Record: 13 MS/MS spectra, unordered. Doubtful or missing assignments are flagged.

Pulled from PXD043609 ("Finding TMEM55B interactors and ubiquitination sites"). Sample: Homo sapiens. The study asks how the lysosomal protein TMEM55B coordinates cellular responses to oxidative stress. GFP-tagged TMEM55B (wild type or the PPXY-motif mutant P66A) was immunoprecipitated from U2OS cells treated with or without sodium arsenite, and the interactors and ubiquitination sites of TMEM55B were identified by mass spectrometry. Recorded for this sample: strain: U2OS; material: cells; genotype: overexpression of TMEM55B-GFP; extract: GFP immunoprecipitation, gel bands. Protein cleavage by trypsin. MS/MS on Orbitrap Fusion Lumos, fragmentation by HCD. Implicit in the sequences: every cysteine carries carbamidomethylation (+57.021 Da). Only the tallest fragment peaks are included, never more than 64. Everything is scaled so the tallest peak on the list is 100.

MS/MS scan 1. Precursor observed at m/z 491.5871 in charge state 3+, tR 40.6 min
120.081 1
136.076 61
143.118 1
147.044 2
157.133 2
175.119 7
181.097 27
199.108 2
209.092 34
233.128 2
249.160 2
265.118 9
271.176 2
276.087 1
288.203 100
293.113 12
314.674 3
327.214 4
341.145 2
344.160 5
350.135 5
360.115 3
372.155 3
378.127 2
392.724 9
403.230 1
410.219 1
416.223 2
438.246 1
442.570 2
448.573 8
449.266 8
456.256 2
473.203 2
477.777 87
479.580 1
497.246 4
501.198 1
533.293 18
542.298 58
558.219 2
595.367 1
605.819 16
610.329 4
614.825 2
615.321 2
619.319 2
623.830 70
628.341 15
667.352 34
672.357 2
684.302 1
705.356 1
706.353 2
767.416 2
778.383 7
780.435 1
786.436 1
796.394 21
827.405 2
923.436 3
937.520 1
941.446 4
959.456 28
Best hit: EPYEGLRPQDLR
Assignment confidence: 0.99
Molecular formula: C64H101N19O21
Monoisotopic mass: 1471.7419 Da
Precursor mass error: -1.7 ppm
Measured neutral mass: 1471.739 Da
Peak annotations: [(175.12, "y1+"), (288.20, "y2+"), (403.23, "y3+"), (628.34, "y5+"), (314.67, "y5++"), (392.72, "y6++"), (449.27, "y7++"), (477.78, "y8++"), (542.30, "y9++"), (623.83, "y10++"), (416.22, "y10+++"), (672.36, "y11++"), (448.57, "y11+++"), (271.18, "y2-NH3+"), (610.33, "y5-H2O+"), (767.42, "y6-NH3+"), (937.52, "y8-NH3+"), (533.29, "y9-H2O++"), (614.83, "y10-H2O++"), (615.32, "y10-NH3++"), (209.09, "b2-H2O+"), (372.16, "b3-H2O+"), (501.20, "b4-H2O+"), (558.22, "b5-H2O+"), (827.41, "b7-H2O+"), (199.11, "a2+"), (265.12, "internal YE-CO"), (293.11, "internal YE"), (327.21, "internal GLR"), (341.15, "internal PQD"), (350.14, "internal YEG"), (456.26, "internal EGLR"), (497.25, "internal RPQD"), (136.08, "imm Y")]

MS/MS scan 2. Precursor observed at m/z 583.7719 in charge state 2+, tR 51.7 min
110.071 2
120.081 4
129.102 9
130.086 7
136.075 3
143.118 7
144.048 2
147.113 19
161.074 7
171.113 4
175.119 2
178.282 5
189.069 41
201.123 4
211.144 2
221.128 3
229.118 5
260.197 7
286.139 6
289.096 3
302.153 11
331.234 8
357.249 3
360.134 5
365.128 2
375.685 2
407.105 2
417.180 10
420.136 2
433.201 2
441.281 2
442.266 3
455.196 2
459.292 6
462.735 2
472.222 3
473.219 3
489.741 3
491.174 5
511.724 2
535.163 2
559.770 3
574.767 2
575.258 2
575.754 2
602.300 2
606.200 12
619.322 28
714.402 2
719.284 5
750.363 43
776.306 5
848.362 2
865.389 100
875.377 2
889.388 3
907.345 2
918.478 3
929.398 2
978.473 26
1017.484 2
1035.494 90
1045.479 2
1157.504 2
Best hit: MGLDMCQAIK
Assignment confidence: 0.99
Molecular formula: C47H83N13O15S3
Monoisotopic mass: 1165.5294 Da
Precursor mass error: -0.1 ppm
Measured neutral mass: 1165.529 Da
Peak annotations: [(147.11, "y1+"), (260.20, "y2+"), (331.23, "y3+"), (459.29, "y4+"), (619.32, "y5+"), (750.36, "y6+"), (375.69, "y6++"), (865.39, "y7+"), (433.20, "y7++"), (978.47, "y8+"), (489.74, "y8++"), (1035.49, "y9+"), (189.07, "b2+"), (302.15, "b3+"), (417.18, "b4+"), (907.35, "b8+"), (129.10, "y1-H2O+"), (130.09, "y1-NH3+"), (441.28, "y4-H2O+"), (442.27, "y4-NH3+"), (602.30, "y5-NH3+"), (848.36, "y7-NH3+"), (1017.48, "y9-H2O+"), (161.07, "a2+"), (574.77, "p-H2O++"), (575.26, "p-NH3++"), (143.12, "internal GL-CO"), (171.11, "internal GL"), (201.12, "internal LD-CO"), (229.12, "internal LD"), (286.14, "internal GLD"), (289.10, "internal CQ"), (360.13, "internal CQA"), (407.11, "internal DMC"), (420.14, "internal MCQ"), (473.22, "internal CQAI"), (491.17, "internal MCQA"), (535.16, "internal DMCQ"), (575.75, "p-NH3++ iso1")]

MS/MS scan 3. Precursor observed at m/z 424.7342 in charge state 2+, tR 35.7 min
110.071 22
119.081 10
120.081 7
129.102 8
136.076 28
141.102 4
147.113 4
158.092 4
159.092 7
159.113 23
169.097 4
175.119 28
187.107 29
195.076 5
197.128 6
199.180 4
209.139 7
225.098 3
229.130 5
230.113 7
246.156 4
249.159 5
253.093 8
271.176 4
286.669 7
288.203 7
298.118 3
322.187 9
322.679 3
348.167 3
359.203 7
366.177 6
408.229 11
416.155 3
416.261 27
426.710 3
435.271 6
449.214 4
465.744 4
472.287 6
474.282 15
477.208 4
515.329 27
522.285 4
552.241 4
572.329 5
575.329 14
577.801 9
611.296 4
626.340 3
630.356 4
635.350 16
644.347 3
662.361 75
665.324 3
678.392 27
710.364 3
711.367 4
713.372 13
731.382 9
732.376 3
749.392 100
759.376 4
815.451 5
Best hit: VSSTWLR
Assignment confidence: 0.99
Molecular formula: C38H61N11O11
Monoisotopic mass: 847.4552 Da
Precursor mass error: -1.6 ppm
Measured neutral mass: 847.454 Da
Peak annotations: [(175.12, "y1+"), (288.20, "y2+"), (474.28, "y3+"), (575.33, "y4+"), (662.36, "y5+"), (749.39, "y6+"), (187.11, "b2+"), (158.09, "y1-NH3+"), (271.18, "y2-NH3+"), (644.35, "y5-H2O+"), (322.68, "y5-H2O++"), (731.38, "y6-H2O+"), (169.10, "b2-H2O+"), (159.11, "a2+"), (159.09, "imm W")]

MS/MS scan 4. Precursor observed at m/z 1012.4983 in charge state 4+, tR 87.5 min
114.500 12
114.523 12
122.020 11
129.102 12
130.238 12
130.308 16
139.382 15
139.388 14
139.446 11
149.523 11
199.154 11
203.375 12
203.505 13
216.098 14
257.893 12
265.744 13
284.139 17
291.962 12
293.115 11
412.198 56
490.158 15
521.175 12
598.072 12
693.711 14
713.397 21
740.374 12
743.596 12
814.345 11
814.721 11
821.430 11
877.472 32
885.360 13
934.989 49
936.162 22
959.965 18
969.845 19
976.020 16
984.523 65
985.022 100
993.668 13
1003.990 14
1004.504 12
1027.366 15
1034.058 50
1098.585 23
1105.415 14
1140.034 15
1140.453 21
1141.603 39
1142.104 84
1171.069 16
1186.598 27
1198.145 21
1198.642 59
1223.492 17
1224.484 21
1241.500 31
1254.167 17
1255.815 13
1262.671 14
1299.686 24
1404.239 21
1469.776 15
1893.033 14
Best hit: MNEDTGTDYITPWQLSQVVDGGGIGIIEESKHTNLTK
Assignment confidence: 0.90
Molecular formula: C175H276N46O62S
Monoisotopic mass: 4045.9579 Da
Precursor mass error: +1.5 ppm
Measured neutral mass: 4045.964 Da
Peak annotations: [(713.40, "y6+"), (1186.60, "y10+"), (1299.69, "y11+"), (877.47, "y17++"), (934.99, "y18++"), (984.52, "y19++"), (1034.06, "y20++"), (1141.60, "y22++"), (1198.15, "y23++"), (936.16, "y26+++"), (969.85, "y27+++"), (490.16, "b4+"), (1027.37, "b9+"), (1140.45, "b10+"), (1241.50, "b11+"), (129.10, "y1-H2O+"), (1223.49, "b11-H2O+"), (412.20, "internal PWQ"), (740.37, "internal PWQLSQ"), (985.02, "y19++ iso1"), (1142.10, "y22++ iso1"), (1198.64, "y23++ iso1"), (1224.48, "b11-H2O+ iso1")]

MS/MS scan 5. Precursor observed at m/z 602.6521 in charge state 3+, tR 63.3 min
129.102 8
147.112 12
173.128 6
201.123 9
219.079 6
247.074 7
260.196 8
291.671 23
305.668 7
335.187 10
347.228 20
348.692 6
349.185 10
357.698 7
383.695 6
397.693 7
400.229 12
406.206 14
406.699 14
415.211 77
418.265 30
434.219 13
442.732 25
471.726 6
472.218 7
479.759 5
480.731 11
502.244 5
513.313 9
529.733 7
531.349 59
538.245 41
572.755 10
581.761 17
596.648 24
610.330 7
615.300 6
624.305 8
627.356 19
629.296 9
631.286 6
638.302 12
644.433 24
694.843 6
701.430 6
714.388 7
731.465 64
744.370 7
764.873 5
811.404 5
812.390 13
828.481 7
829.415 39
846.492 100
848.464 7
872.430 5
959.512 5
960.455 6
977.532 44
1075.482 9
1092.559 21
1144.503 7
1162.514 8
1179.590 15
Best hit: RKDLNSDMDSILASLK
Assignment confidence: 0.99
Molecular formula: C75H132N22O27S
Monoisotopic mass: 1804.9353 Da
Precursor mass error: -0.5 ppm
Measured neutral mass: 1804.934 Da
Peak annotations: [(147.11, "y1+"), (260.20, "y2+"), (347.23, "y3+"), (418.27, "y4+"), (531.35, "y5+"), (644.43, "y6+"), (731.47, "y7+"), (846.49, "y8+"), (977.53, "y9+"), (1092.56, "y10+"), (1179.59, "y11+"), (400.23, "b3+"), (513.31, "b4+"), (627.36, "b5+"), (714.39, "b6+"), (357.70, "b6++"), (829.42, "b7+"), (415.21, "b7++"), (960.46, "b8+"), (480.73, "b8++"), (1075.48, "b9+"), (538.25, "b9++"), (1162.51, "b10+"), (581.76, "b10++"), (638.30, "b11++"), (694.84, "b12++"), (129.10, "y1-H2O+"), (201.12, "y4-NH3++"), (828.48, "y8-H2O+"), (959.51, "y9-H2O+"), (610.33, "b5-NH3+"), (305.67, "b5-NH3++"), (348.69, "b6-H2O++"), (349.19, "b6-NH3++"), (811.40, "b7-H2O+"), (812.39, "b7-NH3+"), (406.21, "b7-H2O++"), (406.70, "b7-NH3++"), (471.73, "b8-H2O++"), (472.22, "b8-NH3++"), (529.73, "b9-NH3++"), (1144.50, "b10-H2O+"), (572.76, "b10-H2O++"), (629.30, "b11-H2O++"), (764.87, "b14-H2O++"), (596.65, "p-H2O+++"), (219.08, "internal DM-CO"), (247.07, "internal DM")]

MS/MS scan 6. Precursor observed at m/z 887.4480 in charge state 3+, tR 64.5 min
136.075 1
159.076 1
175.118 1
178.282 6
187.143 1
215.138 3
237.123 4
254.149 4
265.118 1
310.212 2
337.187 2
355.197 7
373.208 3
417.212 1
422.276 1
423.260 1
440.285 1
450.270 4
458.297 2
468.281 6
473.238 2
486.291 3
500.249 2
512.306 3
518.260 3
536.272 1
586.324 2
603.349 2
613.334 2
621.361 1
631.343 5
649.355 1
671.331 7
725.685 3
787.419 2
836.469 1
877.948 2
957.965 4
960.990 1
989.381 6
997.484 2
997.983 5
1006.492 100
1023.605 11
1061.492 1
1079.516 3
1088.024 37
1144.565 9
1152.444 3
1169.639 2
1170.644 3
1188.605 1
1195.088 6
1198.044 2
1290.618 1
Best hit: GTLTLYPCGNACTIDGLPVRQPTR
Assignment confidence: 0.90
Molecular formula: C113H186N34O36S2
Monoisotopic mass: 2659.3210 Da
Precursor mass error: +0.4 ppm
Measured neutral mass: 2659.322 Da
Peak annotations: [(175.12, "y1+"), (1023.61, "y9+"), (512.31, "y9++"), (877.95, "y16++"), (957.97, "y17++"), (1006.49, "y18++"), (1088.02, "y19++"), (1195.09, "y21++"), (159.08, "b2+"), (373.21, "b4+"), (486.29, "b5+"), (649.36, "b6+"), (1144.57, "b21++"), (836.47, "y7-NH3+"), (997.48, "y18-H2O++"), (997.98, "y18-NH3++"), (1079.52, "y19-NH3++"), (254.15, "b3-H2O+"), (355.20, "b4-H2O+"), (468.28, "b5-H2O+"), (631.34, "b6-H2O+"), (458.30, "a5+"), (621.36, "a6+"), (187.14, "internal TL-CO"), (215.14, "internal TL"), (310.21, "internal LPV"), (136.08, "imm Y")]

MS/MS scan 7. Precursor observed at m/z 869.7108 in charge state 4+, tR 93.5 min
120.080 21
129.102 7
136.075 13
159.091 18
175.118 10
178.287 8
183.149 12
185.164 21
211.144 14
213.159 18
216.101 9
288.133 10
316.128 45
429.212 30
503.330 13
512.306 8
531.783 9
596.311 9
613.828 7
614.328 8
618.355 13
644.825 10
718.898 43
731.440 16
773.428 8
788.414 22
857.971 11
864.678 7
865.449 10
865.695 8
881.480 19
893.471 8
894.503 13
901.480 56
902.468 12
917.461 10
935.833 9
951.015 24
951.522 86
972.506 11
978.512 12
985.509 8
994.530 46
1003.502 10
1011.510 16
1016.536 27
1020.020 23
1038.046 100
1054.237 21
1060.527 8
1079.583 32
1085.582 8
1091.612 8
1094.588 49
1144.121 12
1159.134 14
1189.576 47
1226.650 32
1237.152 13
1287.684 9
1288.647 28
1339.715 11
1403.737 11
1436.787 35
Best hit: LVEGLDQFTGEVISSVSELQSLKVEPSAEKEK
Assignment confidence: 0.90
Molecular formula: C152H251N37O55
Monoisotopic mass: 3474.7981 Da
Precursor mass error: +4.6 ppm
Measured neutral mass: 3474.814 Da
Peak annotations: [(788.41, "y7+"), (917.46, "y8+"), (1016.54, "y9+"), (857.97, "y15++"), (901.48, "y16++"), (951.02, "y17++"), (994.53, "y18++"), (1038.05, "y19++"), (1094.59, "y20++"), (1144.12, "y21++"), (1237.15, "y23++"), (1287.68, "y24++"), (213.16, "b2+"), (512.31, "b5+"), (902.47, "b8+"), (1003.50, "b9+"), (1060.53, "b10+"), (1189.58, "b11+"), (1288.65, "b12+"), (129.10, "y1-H2O+"), (1085.58, "y20-H2O++"), (985.51, "b9-H2O+"), (185.16, "a2+"), (865.45, "p-NH3++++"), (120.08, "imm F"), (865.70, "p-NH3++++ iso1")]
Likely interfering peptide: WELLQQM[+15.9949]NVGTRPINLEPIFQGYIDSLKR/4 at m/z 869.46, with y1+ 175.12, b2+ 316.13, b3+ 429.21, y4+ 503.33, y5+ 618.36, y6+ 731.44, y7+ 894.50, y8+ 951.52, y9+ 1079.58, y10+ 1226.65, y12+ 1436.79

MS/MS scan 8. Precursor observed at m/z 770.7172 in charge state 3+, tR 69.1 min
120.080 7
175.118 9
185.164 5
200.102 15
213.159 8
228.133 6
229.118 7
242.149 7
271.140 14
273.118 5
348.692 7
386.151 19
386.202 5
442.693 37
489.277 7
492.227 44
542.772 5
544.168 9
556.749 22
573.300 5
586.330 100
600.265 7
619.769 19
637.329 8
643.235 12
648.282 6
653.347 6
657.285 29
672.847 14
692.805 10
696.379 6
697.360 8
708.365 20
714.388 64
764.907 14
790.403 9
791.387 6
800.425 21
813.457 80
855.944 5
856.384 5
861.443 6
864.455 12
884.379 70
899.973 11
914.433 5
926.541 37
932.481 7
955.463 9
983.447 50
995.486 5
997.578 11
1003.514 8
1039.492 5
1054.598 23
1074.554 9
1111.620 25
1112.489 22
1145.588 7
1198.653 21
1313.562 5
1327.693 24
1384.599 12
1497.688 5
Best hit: IQNVEVNAGQFATFQCSAIGR
Assignment confidence: 0.60
Measured neutral mass: 2309.130 Da
Peak annotations: [(175.12, "y1+"), (791.39, "y7+"), (1039.49, "y9+"), (242.15, "b2+"), (120.08, "imm F")]

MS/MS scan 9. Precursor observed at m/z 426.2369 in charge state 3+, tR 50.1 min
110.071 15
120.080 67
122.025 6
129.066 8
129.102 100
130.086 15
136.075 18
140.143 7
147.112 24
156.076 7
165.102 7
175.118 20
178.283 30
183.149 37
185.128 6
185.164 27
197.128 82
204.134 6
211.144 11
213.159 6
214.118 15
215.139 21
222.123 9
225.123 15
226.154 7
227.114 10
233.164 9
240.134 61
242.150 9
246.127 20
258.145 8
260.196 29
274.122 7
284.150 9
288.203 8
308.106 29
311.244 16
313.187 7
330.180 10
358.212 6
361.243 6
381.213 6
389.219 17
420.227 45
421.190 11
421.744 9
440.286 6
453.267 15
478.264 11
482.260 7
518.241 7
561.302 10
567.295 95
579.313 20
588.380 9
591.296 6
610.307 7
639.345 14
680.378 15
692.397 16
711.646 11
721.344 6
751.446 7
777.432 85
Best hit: ELEKPIFCLK
Assignment confidence: 0.99
Molecular formula: C59H97N13O16S
Monoisotopic mass: 1275.6897 Da
Precursor mass error: -0.6 ppm
Measured neutral mass: 1275.689 Da
Peak annotations: [(147.11, "y1+"), (260.20, "y2+"), (420.23, "y3+"), (567.30, "y4+"), (284.15, "y4++"), (680.38, "y5+"), (777.43, "y6+"), (389.22, "y6++"), (453.27, "y7++"), (129.10, "y1-H2O+"), (130.09, "y1-NH3+"), (225.12, "b2-H2O+"), (482.26, "b4-H2O+"), (579.31, "b5-H2O+"), (692.40, "b6-H2O+"), (215.14, "a2+"), (358.21, "internal PIF"), (421.19, "internal IFC"), (518.24, "internal PIFC"), (120.08, "imm F")]

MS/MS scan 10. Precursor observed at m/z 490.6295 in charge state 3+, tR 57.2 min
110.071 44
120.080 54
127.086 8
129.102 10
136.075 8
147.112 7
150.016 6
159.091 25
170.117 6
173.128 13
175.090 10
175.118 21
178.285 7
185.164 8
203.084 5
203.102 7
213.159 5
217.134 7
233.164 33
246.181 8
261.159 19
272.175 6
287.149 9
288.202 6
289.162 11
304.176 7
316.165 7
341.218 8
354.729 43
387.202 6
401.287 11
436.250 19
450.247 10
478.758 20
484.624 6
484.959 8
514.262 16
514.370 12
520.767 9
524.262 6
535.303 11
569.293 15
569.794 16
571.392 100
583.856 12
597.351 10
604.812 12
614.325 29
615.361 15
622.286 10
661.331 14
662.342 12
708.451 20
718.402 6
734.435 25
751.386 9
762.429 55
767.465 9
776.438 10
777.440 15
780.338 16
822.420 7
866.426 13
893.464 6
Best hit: FRPLTFHGLILR
Assignment confidence: 0.99
Molecular formula: C71H112N20O14
Monoisotopic mass: 1468.8667 Da
Precursor mass error: -0.0 ppm
Measured neutral mass: 1468.867 Da
Peak annotations: [(175.12, "y1+"), (288.20, "y2+"), (401.29, "y3+"), (514.37, "y4+"), (571.39, "y5+"), (708.45, "y6+"), (354.73, "y6++"), (583.86, "y10++"), (304.18, "b2+"), (615.36, "b5+"), (762.43, "b6+"), (450.25, "b7++"), (478.76, "b8++"), (535.30, "b9++"), (287.15, "b2-NH3+"), (597.35, "b5-H2O+"), (734.44, "a6+"), (484.62, "p-H2O+++"), (484.96, "p-NH3+++"), (110.07, "imm H"), (120.08, "imm F")]

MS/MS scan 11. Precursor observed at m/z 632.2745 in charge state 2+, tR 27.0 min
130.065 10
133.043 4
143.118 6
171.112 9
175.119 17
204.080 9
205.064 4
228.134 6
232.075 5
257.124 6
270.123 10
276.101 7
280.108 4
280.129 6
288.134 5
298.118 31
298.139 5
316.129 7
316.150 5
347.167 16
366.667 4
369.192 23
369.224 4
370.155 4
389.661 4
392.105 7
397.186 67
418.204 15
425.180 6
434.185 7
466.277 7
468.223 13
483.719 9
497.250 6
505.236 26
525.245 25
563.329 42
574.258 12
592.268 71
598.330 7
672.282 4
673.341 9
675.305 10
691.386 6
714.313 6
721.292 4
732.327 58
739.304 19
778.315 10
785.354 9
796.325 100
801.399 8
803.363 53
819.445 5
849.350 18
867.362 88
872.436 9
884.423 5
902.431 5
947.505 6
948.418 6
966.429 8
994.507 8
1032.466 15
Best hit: CACAQGWTGPR
Assignment confidence: 0.90
Molecular formula: C51H78N18O16S2
Monoisotopic mass: 1262.5285 Da
Precursor mass error: +4.7 ppm
Measured neutral mass: 1262.534 Da
Peak annotations: [(175.12, "y1+"), (673.34, "y6+"), (801.40, "y7+"), (872.44, "y8+"), (1032.47, "y9+"), (232.08, "b2+"), (392.11, "b3+"), (133.04, "a1+"), (204.08, "a2+")]

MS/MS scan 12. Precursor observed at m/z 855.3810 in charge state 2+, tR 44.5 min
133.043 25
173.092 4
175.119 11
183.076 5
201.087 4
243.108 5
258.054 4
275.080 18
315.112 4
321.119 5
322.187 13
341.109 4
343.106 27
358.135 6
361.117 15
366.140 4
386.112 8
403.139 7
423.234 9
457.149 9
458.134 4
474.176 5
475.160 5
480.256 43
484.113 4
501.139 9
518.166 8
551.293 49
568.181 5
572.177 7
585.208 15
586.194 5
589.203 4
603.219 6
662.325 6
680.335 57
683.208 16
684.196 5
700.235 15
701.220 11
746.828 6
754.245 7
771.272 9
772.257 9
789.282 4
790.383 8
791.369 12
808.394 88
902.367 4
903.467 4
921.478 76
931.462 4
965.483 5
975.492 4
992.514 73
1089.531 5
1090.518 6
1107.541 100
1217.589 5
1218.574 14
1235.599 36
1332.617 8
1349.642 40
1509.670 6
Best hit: EACNQDALQEAGTFR
Assignment confidence: 0.99
Molecular formula: C69H108N22O27S
Monoisotopic mass: 1708.7475 Da
Precursor mass error: -0.0 ppm
Measured neutral mass: 1708.747 Da
Peak annotations: [(175.12, "y1+"), (322.19, "y2+"), (423.23, "y3+"), (480.26, "y4+"), (551.29, "y5+"), (680.34, "y6+"), (808.39, "y7+"), (921.48, "y8+"), (992.51, "y9+"), (1107.54, "y10+"), (1235.60, "y11+"), (1349.64, "y12+"), (1509.67, "y13+"), (201.09, "b2+"), (361.12, "b3+"), (475.16, "b4+"), (603.22, "b5+"), (789.28, "b7+"), (902.37, "b8+"), (662.33, "y6-H2O+"), (790.38, "y7-H2O+"), (791.37, "y7-NH3+"), (903.47, "y8-H2O+"), (975.49, "y9-NH3+"), (1089.53, "y10-H2O+"), (1090.52, "y10-NH3+"), (1217.59, "y11-H2O+"), (1218.57, "y11-NH3+"), (1332.62, "y12-NH3+"), (746.83, "y13-NH3++"), (183.08, "b2-H2O+"), (343.11, "b3-H2O+"), (457.15, "b4-H2O+"), (458.13, "b4-NH3+"), (585.21, "b5-H2O+"), (586.19, "b5-NH3+"), (700.24, "b6-H2O+"), (701.22, "b6-NH3+"), (771.27, "b7-H2O+"), (772.26, "b7-NH3+"), (173.09, "a2+"), (243.11, "internal NQ"), (275.08, "internal CN"), (358.14, "internal NQD"), (403.14, "internal CNQ"), (474.18, "internal ACNQ"), (518.17, "internal CNQD"), (133.04, "imm C(cam)")]

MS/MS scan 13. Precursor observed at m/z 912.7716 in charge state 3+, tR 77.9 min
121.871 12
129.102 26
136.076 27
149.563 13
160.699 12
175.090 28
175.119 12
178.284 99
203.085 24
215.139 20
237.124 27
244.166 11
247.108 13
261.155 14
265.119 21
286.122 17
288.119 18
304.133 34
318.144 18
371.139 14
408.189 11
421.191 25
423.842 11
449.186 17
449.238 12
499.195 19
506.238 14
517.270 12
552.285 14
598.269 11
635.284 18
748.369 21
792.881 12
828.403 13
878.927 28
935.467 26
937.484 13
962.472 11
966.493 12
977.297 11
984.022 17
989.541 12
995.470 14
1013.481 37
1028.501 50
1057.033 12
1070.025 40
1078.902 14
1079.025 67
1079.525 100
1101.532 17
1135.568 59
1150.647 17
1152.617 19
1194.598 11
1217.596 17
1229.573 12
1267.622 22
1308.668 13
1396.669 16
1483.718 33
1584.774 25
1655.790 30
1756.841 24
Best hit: MATYLTGELTATSEDYKLLENMNK
Assignment confidence: 0.99
Molecular formula: C118H190N28O42S2
Monoisotopic mass: 2735.3034 Da
Precursor mass error: -3.8 ppm
Measured neutral mass: 2735.293 Da
Peak annotations: [(261.16, "y2+"), (506.24, "y4+"), (635.28, "y5+"), (318.14, "y5++"), (748.37, "y6+"), (989.54, "y8+"), (1152.62, "y9+"), (1267.62, "y10+"), (1396.67, "y11+"), (1483.72, "y12+"), (1584.77, "y13+"), (792.88, "y13++"), (1655.79, "y14+"), (828.40, "y14++"), (1756.84, "y15+"), (878.93, "y15++"), (935.47, "y16++"), (1028.50, "y18++"), (1079.03, "y19++"), (1135.57, "y20++"), (203.09, "b2+"), (304.13, "b3+"), (129.10, "y1-H2O+"), (1070.03, "y19-H2O++"), (286.12, "b3-H2O+"), (449.19, "b4-H2O+"), (962.47, "b9-H2O+"), (1229.57, "b22-H2O++"), (175.09, "a2+"), (215.14, "internal LT"), (237.12, "internal TY-CO"), (247.11, "internal TY-H2O"), (265.12, "internal TY"), (288.12, "internal TGE"), (449.24, "internal ATYL"), (136.08, "imm Y"), (1079.53, "y19++ iso1")]